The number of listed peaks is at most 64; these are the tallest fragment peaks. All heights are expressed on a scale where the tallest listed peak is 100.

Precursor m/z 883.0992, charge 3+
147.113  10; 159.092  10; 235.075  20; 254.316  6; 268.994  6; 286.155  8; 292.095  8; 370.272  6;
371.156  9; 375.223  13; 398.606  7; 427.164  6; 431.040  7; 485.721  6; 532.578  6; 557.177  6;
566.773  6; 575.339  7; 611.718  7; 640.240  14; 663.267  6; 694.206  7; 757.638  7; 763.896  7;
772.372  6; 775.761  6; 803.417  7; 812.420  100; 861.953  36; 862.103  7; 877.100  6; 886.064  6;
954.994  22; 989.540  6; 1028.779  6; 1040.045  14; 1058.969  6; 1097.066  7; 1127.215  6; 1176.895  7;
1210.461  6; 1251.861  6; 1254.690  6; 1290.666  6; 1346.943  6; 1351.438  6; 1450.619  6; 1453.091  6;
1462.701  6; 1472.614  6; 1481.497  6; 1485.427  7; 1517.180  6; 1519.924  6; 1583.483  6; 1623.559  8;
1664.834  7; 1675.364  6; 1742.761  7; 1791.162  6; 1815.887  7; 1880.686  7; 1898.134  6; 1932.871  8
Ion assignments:
147.113 → y1
159.092 → imm. W
235.075 → b2
286.155 → internal VW
292.095 → b3
371.156 → internal PGTD
375.223 → y3
575.339 → y5
640.240 → b6
763.896 → y15(2+)
803.417 → y16-H2O(2+)
812.420 → y16(2+)
861.953 → y17(2+)
877.100 → precursor-H2O(3+)
954.994 → y18(2+)
1040.045 → y20(2+)
1097.066 → y21(2+)
Putative IDs:
1. M[Oxidation]SGYNAVWVPGTDHAGIATQTVVEK (prob. 99%)
Modified residues: oxidation on M1
Monoisotopic mass: 2646.2748 Da
Intensity explained: 50%
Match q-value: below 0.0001
Species: Chlamydomonas reinhardtii
Measured neutral mass: 2646.276 Da

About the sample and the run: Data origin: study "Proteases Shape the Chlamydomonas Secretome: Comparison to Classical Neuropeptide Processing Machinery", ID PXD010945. The sample under study is from Chlamydomonas reinhardtii. Cleavage enzyme: trypsin. Source instrument: Orbitrap Fusion.